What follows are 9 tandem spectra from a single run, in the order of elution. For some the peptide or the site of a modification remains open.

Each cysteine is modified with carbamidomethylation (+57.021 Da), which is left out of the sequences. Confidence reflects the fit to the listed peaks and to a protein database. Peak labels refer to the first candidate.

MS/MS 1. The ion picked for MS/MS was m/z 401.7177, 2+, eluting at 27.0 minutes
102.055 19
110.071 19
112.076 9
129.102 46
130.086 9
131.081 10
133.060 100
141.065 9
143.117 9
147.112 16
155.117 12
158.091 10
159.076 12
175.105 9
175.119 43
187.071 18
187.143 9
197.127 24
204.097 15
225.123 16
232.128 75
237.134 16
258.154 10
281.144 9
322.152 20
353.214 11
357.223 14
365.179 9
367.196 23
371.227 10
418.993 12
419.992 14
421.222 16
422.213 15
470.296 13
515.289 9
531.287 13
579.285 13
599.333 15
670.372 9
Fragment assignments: 133.06 [y1], 204.10 [y2], 371.23 [b3], 470.30 [b4], 599.33 [b5], 670.37 [b6], 187.07 [y2-17], 353.21 [b3-18], 102.06 [E immonium]
Assignment: KLEVEAN [highly likely]

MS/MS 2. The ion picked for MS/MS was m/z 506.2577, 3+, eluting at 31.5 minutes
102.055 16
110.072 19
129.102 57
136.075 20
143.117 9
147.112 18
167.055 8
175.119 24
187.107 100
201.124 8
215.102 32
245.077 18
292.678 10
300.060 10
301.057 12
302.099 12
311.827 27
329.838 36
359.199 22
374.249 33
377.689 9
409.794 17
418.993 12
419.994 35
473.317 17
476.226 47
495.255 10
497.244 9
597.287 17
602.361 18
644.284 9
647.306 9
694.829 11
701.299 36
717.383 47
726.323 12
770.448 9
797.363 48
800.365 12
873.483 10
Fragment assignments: 147.11 [y1], 473.32 [y4], 602.36 [y5], 717.38 [y6], 359.20 [y6^2], 873.48 [y8], 694.83 [y13^2], 644.28 [b6], 701.30 [b7], 800.37 [b8], 129.10 [y1-18], 292.68 [y5-18^2], 302.10 [int(GDE)], 102.06 [E immonium]
Assignment: KGDEVDGVDEVAK(+27.99)K [more likely than not]

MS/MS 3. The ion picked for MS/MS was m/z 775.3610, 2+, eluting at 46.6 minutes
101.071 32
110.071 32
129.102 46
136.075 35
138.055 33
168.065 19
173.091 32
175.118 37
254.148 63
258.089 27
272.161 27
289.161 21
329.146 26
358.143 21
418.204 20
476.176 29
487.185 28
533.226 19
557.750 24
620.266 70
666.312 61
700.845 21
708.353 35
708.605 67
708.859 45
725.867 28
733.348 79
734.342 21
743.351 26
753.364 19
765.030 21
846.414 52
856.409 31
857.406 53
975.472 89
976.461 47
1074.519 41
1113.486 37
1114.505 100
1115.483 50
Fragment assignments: 175.12 [y1], 289.16 [y2], 418.20 [y3], 533.23 [y4], 620.27 [y5], 733.35 [y6], 975.47 [y8], 329.15 [b3], 476.18 [b4], 666.31 [y11-18^2], 1114.51 [b10-18], 1115.48 [b10-17], 173.09 [a2], 101.07 [Q immonium]
Assignment: AQ(+0.98)QM(+15.99)VEILSDENR [highly likely] or AQQ(+0.98)M(+15.99)VEILSDENR [less likely]
These differ only in where the modification sits.

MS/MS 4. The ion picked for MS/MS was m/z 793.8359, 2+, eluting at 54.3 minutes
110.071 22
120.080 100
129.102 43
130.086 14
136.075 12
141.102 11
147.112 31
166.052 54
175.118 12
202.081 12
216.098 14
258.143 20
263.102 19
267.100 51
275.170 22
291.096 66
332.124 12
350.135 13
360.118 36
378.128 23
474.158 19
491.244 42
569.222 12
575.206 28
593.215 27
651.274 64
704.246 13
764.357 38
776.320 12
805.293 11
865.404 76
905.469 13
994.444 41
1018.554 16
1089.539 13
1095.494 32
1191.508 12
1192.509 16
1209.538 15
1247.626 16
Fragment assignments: 147.11 [y1], 275.17 [y2], 491.24 [y4], 651.27 [y5], 764.36 [y6], 865.40 [y7], 994.44 [y8], 1095.49 [y9], 1209.54 [y10], 291.10 [b2], 378.13 [b3], 593.22 [b5], 129.10 [y1-18], 130.09 [y1-17], 258.14 [y2-17], 1192.51 [y10-17], 360.12 [b3-18], 474.16 [b4-18], 575.21 [b5-18], 704.25 [b6-18], 805.29 [b7-18], 263.10 [a2], 350.14 [a3], 202.08 [int(SN)], 216.10 [int(NT)], 120.08 [F immonium]
Assignment: (+27.99)-DFSNTETLCSEQK [highly likely]

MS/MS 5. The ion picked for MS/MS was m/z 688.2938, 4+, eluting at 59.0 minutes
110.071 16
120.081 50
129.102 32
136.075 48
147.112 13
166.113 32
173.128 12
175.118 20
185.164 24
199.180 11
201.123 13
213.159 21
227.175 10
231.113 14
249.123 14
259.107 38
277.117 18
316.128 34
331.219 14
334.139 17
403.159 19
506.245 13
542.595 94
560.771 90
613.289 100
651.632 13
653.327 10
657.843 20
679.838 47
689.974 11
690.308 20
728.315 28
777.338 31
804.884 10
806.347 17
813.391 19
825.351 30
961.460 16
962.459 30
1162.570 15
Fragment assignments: 175.12 [y1], 331.22 [y2], 166.11 [y2^2], 560.77 [y9^2], 813.39 [y13^2], 542.60 [y13^3], 613.29 [y15^3], 651.63 [y16^3], 689.97 [y17^3], 728.32 [y18^3], 777.34 [y19^3], 806.35 [y20^3], 825.35 [y21^3], 277.12 [b2], 334.14 [b3], 804.88 [y13-17^2], 259.11 [b2-18], 316.13 [b3-18], 403.16 [b4-18], 249.12 [a2], 506.25 [int(DPHR)], 110.07 [H immonium], 120.08 [F immonium], 136.08 [Y immonium], 690.31 [y17^3 iso1]
Assignment: (+27.99)-FTGSFDDDPDPHRDPYGEEVDRR [highly likely]

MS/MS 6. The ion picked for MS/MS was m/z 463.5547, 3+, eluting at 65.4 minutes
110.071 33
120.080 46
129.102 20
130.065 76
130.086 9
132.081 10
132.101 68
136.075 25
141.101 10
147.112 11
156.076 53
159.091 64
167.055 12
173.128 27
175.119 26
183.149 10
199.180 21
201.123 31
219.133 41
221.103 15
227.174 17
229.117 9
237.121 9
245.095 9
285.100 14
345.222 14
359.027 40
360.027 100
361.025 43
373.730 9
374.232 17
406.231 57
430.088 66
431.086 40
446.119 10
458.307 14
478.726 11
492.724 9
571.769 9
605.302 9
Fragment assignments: 132.10 [y1], 219.13 [y2], 285.10 [b2], 492.72 [b8^2], 201.12 [y2-18], 221.10 [b2-64], 110.07 [H immonium], 159.09 [W immonium]
Assignment: M(+15.99)HDEKVDLWSL [about even]

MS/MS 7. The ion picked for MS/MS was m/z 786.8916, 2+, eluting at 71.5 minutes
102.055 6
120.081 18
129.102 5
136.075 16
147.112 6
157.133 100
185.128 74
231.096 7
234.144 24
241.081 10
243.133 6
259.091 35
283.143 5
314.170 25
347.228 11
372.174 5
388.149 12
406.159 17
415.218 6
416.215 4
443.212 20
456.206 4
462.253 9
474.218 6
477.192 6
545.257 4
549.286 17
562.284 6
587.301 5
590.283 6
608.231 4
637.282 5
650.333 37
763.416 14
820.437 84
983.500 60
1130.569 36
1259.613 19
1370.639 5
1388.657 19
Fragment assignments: 147.11 [y1], 234.14 [y2], 347.23 [y3], 462.25 [y4], 549.29 [y5], 650.33 [y6], 763.42 [y7], 820.44 [y8], 983.50 [y9], 1130.57 [y10], 1259.61 [y11], 1388.66 [y12], 185.13 [b2], 314.17 [b3], 443.21 [b4], 590.28 [b5], 129.10 [y1-18], 1370.64 [y12-18], 157.13 [a2], 415.22 [a4], 562.28 [a5], 231.10 [int(EE-28)], 241.08 [int(EE-18)], 243.13 [int(IE)], 259.09 [int(EE)], 372.17 [int(IEE)], 388.15 [int(EEF-18)], 406.16 [int(EEF)], 102.06 [E immonium], 120.08 [F immonium], 136.08 [Y immonium]
Assignment: AIEEFYGLTSDISK [almost certain]

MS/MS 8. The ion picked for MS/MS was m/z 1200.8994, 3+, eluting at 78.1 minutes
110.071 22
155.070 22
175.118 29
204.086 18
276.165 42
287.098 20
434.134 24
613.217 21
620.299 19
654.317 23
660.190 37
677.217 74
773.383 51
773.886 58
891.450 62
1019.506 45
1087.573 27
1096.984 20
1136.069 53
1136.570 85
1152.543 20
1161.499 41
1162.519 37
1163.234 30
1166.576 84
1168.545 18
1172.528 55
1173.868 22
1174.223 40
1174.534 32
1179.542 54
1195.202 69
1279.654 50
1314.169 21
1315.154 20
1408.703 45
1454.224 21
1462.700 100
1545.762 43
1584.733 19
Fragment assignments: 175.12 [y1], 276.17 [y2], 620.30 [y5], 891.45 [y8], 1019.51 [y9], 1166.58 [y10], 1279.65 [y11], 1408.70 [y12], 1545.76 [y13], 773.38 [y13^2], 1136.07 [y19^2], 1314.17 [y22^2], 287.10 [b3], 434.13 [b4], 677.22 [b6], 1096.98 [b19^2], 1161.50 [b20^2], 1454.22 [y25-17^2], 613.22 [b6-64], 660.19 [b6-17], 654.32 [int(PAENNK)], 110.07 [H immonium], 773.89 [y13^2 iso1], 1136.57 [y19^2 iso1]
Assignment: N(+0.98)GNM(+15.99)NEPAENNKPELTWVHEIFQGTLTNETR [more likely than not] or NGN(+0.98)M(+15.99)NEPAENNKPELTWVHEIFQGTLTNETR [less likely]
These differ only in where the modification sits.

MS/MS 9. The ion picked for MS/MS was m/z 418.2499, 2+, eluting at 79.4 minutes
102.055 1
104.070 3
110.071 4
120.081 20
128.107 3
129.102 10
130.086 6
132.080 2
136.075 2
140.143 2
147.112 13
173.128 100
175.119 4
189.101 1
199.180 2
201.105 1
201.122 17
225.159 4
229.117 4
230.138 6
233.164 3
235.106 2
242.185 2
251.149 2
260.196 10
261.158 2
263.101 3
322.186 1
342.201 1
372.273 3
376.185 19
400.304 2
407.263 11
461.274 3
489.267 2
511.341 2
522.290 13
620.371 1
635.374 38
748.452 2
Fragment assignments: 147.11 [y1], 260.20 [y2], 407.26 [y3], 522.29 [y4], 635.37 [y5], 748.45 [y6], 201.12 [b2], 129.10 [y1-18], 130.09 [y1-17], 242.19 [y2-18], 173.13 [a2], 229.12 [int(LD)], 233.16 [int(FL-28)], 235.11 [int(DF-28)], 261.16 [int(FL)], 263.10 [int(DF)], 342.20 [int(LLD)], 376.19 [int(LDF)], 489.27 [int(LLDF)], 120.08 [F immonium]
Assignment: SLLDFLK [almost certain]

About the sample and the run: Material from Homo sapiens was analysed. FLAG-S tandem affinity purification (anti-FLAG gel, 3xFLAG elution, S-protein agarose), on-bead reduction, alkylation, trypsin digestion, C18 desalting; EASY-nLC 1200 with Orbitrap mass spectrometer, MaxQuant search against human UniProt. The sample: material: cells; treatment: bait: FLAG-S-USP46; extract: tandem affinity purification (anti-FLAG then S-protein). Proteolytic enzyme: trypsin. Spectra were acquired by HCD fragmentation; the instrument was Q Exactive.